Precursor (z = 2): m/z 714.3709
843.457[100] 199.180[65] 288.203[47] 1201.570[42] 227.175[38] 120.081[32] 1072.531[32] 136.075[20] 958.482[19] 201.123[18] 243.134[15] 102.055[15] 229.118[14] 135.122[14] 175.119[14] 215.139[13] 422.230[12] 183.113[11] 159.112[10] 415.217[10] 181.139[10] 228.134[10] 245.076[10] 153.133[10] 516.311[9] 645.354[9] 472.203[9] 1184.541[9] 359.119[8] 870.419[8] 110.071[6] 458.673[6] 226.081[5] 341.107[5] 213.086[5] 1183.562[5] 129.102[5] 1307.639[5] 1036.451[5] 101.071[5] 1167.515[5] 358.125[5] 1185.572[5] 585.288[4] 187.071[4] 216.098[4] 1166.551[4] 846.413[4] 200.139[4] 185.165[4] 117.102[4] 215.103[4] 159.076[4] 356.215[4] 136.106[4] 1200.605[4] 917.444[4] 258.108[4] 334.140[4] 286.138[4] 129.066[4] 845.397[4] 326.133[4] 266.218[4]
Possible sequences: {"ILENDPTELDLR": "99%"}
Error: -2.2 ppm
Explained intensity: 65%
Backbone bonds with an ion: 8 of 11
From protein: E3 ubiquitin-protein ligase NEDD4 (NEDD4, P46934)
Precursor neutral mass: 1426.727 Da
Residues the ladder does not order: P6-T7, L9-D10
Assignments: 102.055 (imm(E)), 175.119 (y1+), 199.180 (a2+), 201.123 (LD-CO internal), 213.086 (DP internal), 215.139 (LE-CO internal), 227.175 (b2+), 229.118 (LD internal), 243.134 (LE internal), 288.203 (y2+), 341.107 (END-H2O internal), 356.215 (b3+), 359.119 (END internal), 422.230 (y7++), 472.203 (LEND internal), 516.311 (y4+), 585.288 (b5+), 645.354 (y5+), 843.457 (y7+), 958.482 (y8+), 1072.531 (y9+), 1183.562 (y10-H2O+), 1184.541 (y10-NH3+), 1201.570 (y10+)

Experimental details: Species: Homo sapiens. Conditions of this sample: strain: HCA2-hTert; material: primary fibroblasts; genotype: ATG7 knockout; treatment: heavy SILAC labeling (13C6 Arg, 13C6 Lys); time: 4 days of labeling; medium: SILAC MEM with 15% dialyzed FBS; setting: confluent quiescent culture. These are HCD spectra.